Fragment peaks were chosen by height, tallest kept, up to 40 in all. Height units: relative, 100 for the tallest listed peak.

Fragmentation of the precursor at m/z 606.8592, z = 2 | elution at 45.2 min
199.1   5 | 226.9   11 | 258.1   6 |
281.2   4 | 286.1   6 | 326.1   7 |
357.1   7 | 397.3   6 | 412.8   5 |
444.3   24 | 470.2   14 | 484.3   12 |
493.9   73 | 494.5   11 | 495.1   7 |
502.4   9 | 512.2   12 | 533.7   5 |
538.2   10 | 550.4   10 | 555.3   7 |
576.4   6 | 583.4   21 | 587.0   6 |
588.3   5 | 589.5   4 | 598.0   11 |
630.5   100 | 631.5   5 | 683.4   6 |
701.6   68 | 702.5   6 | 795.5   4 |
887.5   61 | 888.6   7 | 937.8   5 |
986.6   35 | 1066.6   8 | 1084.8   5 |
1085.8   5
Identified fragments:
630.5,y5
701.6,y6
887.5,y7
444.3,y7^2
986.6,y8
493.9,y8^2
550.4,y9^2
226.9,b2
512.2,b4
583.4,b5
937.8,b8
1066.6,b9
258.1,y2-H2O
683.4,y6-H2O
199.1,a2
484.3,a4
555.3,a5
598.0,precursor-H2O^2
631.5,y5 M+1
702.5,y6 M+1
888.6,y7 M+1
Suggested sequence: LIVWAPTREK 0.99
Chemical formula: C57H93N15O14; Cleavages seen: 7 of 9; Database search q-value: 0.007; Neutral mass: 1211.704 Da

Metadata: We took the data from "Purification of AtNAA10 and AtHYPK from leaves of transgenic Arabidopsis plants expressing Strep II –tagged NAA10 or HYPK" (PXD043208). Organism: Arabidopsis thaliana. Experimental condition: material: leaf; time: 6 weeks after germination; medium: soil, short-day; extract: Strep-Tactin XT affinity pull-down eluate. Protease: trypsin. Fragmentation was carried out by CID, with Q Exactive HF as the instrument. The fragment scans are low resolution (about ±0.5 m/z).